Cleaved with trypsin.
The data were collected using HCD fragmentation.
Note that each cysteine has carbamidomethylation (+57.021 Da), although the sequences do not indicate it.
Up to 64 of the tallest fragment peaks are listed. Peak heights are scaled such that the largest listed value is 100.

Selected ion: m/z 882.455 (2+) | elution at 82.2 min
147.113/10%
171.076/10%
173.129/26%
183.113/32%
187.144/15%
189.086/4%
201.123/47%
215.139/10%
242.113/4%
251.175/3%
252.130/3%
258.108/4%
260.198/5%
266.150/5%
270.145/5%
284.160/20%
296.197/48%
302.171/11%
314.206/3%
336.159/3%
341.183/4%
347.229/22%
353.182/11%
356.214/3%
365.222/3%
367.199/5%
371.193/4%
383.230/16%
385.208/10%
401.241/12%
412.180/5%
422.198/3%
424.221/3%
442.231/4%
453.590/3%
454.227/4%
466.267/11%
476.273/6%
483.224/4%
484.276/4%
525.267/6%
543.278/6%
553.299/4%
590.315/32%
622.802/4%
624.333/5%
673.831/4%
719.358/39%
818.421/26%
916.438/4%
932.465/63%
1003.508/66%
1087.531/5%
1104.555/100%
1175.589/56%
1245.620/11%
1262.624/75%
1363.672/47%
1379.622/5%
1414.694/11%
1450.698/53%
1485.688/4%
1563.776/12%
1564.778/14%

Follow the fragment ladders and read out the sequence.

Since the precursor at m/z 882.455 has charge 2+, its neutral mass is 1762.895 Da.

From a start of water plus a proton (19.018), the y ions read from the C-terminal end:
y1 147.113: +128.095 = K
y2 260.198: +113.085 = L/I
y3 347.229: +87.031 = S
y4 476.273: +129.044 = E
y5 590.315: +114.042 = N
y6 719.358: +129.043 = E
y7 818.421: +99.063 = V
y8 932.465: +114.044 = N
y9 1003.508: +71.043 = A
y10 1104.555: +101.047 = T
y11 1175.589: +71.034 = A
y12 1262.624: +87.035 = S
y13 1363.672: +101.048 = T
y14 1450.698: +87.026 = S
y15 1563.776: +113.078 = L/I
Mass difference, last y ion to MH+: 200.13 = tentatively L/I + S, or T + V, order unknown

b ions in order from the N-terminus, measured from a proton (1.007):
b2 201.123: +200.116 = tentatively L/I + S, or T + V, order unknown
b3 314.206: +113.083 = L/I
b4 401.241: +87.035 = S

What the steps support is [200.116]LSTSATANVENESLK; they leave the rest open. I and L are not distinguished.

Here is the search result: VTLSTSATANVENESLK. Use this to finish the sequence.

200.116 Da is VT, whose residues add up to 200.116.
Whole peptide: calculated 1762.895 Da, measured 1762.895.

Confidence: high
Peak assignments:
m/z 147.113: y_1
m/z 171.076: internal ST-H2O
m/z 173.129: a_2
m/z 183.113: b_2-H2O
m/z 187.144: internal TL-CO
m/z 189.086: internal ST
m/z 201.123: b_2
m/z 215.139: internal TL
m/z 260.198: y_2
m/z 284.160: internal TLS-H2O
m/z 296.197: b_3-H2O
m/z 302.171: internal TLS
m/z 314.206: b_3
m/z 347.229: y_3
m/z 383.230: b_4-H2O
m/z 401.241: b_4
m/z 476.273: y_4
m/z 484.276: b_5-H2O
m/z 590.315: y_5
m/z 622.802: y_12-H2O++
m/z 673.831: y_13-NH3++
m/z 719.358: y_6
m/z 818.421: y_7
m/z 932.465: y_8
m/z 1003.508: y_9
m/z 1087.531: y_10-NH3
m/z 1104.555: y_10
m/z 1175.589: y_11
m/z 1262.624: y_12
m/z 1363.672: y_13
m/z 1450.698: y_14
m/z 1563.776: y_15
m/z 1564.778: y_15 M+1